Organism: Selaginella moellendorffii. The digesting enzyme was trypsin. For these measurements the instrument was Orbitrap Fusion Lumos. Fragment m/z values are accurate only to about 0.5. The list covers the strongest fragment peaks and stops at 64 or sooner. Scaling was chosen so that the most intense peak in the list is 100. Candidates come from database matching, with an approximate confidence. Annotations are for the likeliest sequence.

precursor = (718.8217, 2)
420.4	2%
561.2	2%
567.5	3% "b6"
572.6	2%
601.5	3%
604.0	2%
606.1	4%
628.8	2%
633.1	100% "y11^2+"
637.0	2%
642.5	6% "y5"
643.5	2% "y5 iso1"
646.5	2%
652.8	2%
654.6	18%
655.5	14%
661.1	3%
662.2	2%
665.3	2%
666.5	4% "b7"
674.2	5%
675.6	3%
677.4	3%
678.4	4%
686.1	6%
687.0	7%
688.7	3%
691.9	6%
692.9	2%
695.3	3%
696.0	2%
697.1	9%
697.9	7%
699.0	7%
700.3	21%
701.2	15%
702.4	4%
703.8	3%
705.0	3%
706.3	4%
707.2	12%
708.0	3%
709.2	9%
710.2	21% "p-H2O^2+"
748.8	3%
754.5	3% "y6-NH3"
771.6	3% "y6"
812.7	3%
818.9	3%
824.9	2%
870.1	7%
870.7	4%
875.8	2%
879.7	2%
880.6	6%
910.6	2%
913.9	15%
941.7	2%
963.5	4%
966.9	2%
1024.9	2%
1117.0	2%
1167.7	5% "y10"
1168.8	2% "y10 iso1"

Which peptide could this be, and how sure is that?
1. GDPPEAVEYQGM[Oxidation]K: 98%